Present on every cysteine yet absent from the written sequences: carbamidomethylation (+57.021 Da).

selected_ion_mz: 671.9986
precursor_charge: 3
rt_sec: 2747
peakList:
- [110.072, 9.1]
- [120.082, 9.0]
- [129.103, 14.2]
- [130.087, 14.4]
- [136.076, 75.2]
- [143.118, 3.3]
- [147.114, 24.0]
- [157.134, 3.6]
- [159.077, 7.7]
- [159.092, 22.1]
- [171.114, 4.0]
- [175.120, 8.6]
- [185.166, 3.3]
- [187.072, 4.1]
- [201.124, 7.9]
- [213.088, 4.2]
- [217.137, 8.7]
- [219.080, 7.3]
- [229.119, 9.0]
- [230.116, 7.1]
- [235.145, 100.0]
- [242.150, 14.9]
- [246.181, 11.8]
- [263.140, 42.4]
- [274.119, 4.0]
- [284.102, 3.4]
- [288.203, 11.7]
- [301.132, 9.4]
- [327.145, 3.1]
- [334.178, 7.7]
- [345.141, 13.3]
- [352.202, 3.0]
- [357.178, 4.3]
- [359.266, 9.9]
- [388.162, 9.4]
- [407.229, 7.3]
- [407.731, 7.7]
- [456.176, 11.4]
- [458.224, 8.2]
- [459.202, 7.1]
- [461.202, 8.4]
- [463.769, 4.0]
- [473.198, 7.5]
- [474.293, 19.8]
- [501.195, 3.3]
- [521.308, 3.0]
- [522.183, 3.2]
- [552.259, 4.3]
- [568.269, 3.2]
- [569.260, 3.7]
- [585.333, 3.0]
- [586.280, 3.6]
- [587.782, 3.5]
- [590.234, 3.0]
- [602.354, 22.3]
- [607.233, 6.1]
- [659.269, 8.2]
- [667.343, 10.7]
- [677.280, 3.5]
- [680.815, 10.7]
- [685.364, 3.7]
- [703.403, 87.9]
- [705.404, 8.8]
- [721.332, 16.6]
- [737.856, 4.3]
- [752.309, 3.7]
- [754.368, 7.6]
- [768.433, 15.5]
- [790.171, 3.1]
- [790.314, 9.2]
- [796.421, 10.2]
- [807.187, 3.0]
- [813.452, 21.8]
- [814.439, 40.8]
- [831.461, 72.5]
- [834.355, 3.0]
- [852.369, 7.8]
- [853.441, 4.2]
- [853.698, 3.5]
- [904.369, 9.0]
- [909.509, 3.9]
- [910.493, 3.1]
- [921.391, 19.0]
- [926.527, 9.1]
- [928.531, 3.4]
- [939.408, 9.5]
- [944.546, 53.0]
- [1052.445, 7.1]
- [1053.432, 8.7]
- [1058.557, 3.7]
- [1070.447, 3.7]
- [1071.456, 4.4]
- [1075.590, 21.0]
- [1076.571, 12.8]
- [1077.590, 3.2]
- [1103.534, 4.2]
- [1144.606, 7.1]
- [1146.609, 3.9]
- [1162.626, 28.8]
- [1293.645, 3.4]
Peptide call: YVASWNMSMLQTQDLVK (very strong, 99%)
Mods: none
Precursor mass error: +2.0 ppm
Backbone bonds with an ion: 13 of 16
From protein: Delta(3,5)-Delta(2,4)-dienoyl-CoA isomerase, mitochondrial (ECH1, Q13011)
Position in protein: 293-309
Species: Homo sapiens
Precursor neutral mass: 2012.974 Da
Order not shown by the fragments: Y1-V2, S4-N6
Peak annotations: 129.103 [y1-H2O] | 130.087 [y1-NH3] | 136.076 [immonium Y] | 143.118 [int. VA-CO] | 147.114 [y1] | 159.077 [int. AS] | 159.092 [immonium W] | 171.114 [int. VA] | 201.124 [int. DL-CO] | 219.080 [int. MS] | 229.119 [int. DL] | 230.116 [int. QT] | 235.145 [a2] | 242.150 [int. LQ] | 246.181 [y2] | 263.140 [b2] | 274.119 [int. SW] | 301.132 [int. WN] | 334.178 [b3] | 345.141 [int. TQD] | 352.202 [y6^2+] | 357.178 [int. QDL] | 359.266 [y3] | 388.162 [int. SWN] | 407.229 [y7-H2O^2+] | 407.731 [y7-H2O^2+ isotope] | 458.224 [int. TQDL] | 459.202 [int. ASWN] | 463.769 [y8-H2O^2+] | 473.198 [int. QTQD] | 474.293 [y4] | 585.333 [y5-NH3] | 602.354 [y5] | 703.403 [y6] | 721.332 [b6] | 813.452 [y7-H2O] | 814.439 [y7-NH3] | 831.461 [y7] | 834.355 [b7-H2O] | 852.369 [b7] | 921.391 [b8-H2O] | 926.527 [y8-H2O] | 939.408 [b8] | 944.546 [y8] | 1052.445 [b9-H2O] | 1053.432 [b9-NH3] | 1058.557 [y9-NH3] | 1070.447 [b9] | 1071.456 [b9 isotope] | 1075.590 [y9] | 1144.606 [y10-H2O] | 1162.626 [y10] | 1293.645 [y11]

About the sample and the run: The material is from Homo sapiens. The peptide ions were fragmented by HCD.